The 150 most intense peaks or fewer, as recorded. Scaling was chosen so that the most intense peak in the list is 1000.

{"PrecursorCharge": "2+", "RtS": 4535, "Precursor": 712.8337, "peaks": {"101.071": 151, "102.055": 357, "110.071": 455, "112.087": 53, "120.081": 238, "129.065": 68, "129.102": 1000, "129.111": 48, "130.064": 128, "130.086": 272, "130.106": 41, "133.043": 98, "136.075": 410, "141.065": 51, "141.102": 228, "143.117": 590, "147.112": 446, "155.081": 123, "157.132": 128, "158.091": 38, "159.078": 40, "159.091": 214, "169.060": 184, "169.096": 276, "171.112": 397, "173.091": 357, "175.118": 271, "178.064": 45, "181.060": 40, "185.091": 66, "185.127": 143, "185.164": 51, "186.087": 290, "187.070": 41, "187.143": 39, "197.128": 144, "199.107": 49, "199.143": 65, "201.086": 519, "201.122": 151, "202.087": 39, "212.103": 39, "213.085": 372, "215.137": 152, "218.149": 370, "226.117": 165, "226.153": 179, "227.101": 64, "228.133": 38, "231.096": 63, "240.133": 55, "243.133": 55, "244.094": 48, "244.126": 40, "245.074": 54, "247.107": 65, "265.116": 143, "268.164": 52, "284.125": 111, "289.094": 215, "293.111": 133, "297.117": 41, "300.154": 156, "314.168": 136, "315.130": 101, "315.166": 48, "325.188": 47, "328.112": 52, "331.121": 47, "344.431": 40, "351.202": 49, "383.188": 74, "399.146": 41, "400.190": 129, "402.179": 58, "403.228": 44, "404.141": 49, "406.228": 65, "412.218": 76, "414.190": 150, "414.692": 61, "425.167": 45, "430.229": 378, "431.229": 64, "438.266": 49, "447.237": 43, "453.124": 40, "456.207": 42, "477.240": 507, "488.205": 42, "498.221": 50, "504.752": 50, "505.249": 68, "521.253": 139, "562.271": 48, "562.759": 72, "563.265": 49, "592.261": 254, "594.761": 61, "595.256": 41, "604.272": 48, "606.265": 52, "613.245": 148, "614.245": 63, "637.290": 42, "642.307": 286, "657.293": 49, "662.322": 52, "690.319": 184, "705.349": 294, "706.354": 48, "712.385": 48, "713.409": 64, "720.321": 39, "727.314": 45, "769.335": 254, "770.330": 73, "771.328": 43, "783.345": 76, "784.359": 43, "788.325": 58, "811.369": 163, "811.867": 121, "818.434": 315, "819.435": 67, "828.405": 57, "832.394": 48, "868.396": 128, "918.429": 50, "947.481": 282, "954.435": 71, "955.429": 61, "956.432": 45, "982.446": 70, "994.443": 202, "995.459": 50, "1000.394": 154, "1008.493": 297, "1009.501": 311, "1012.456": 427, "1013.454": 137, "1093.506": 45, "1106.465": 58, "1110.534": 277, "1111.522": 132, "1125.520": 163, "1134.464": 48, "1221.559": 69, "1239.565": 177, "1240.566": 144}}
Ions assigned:
m/z 101.071: imm Q
m/z 102.055: imm E
m/z 112.087: imm R-NH3
m/z 136.075: imm Y
m/z 158.091: a2
m/z 169.060: b2-NH3
m/z 175.118: y1
m/z 186.087: b2
m/z 297.117: b3-H2O
m/z 315.130: b3
m/z 477.240: y4
m/z 592.261: y5
m/z 705.349: y6
m/z 706.354: y6 iso1
m/z 720.321: b6
m/z 818.434: y7
m/z 819.435: y7 iso1
m/z 947.481: y8
m/z 1093.506: y9-NH3
m/z 1110.534: y9
m/z 1221.559: y10-H2O
m/z 1239.565: y10
m/z 1240.566: y10 iso1
Rank 1: GQEYELLDTSNR (almost certain)
Formula: C59H93N17O24 | Calculated mass: 1423.6579 Da | Mass error: -3.6 ppm | Explained intensity: 22% | Backbone bonds with an ion: 8 of 11 | Protein: DST (MEDL_9185, A0A8S3QHD7) | Protein positions: 794-805 | Measured neutral mass: 1423.653 Da

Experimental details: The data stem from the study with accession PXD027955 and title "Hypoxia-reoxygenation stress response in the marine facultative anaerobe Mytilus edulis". Sample: Mytilus edulis. Conditions of this sample: material: digestive gland mitochondria; extract: phosphoprotein enrichment; treatment: normoxic control. Digestion of the proteins employed trypsin. Instrument | Q Exactive.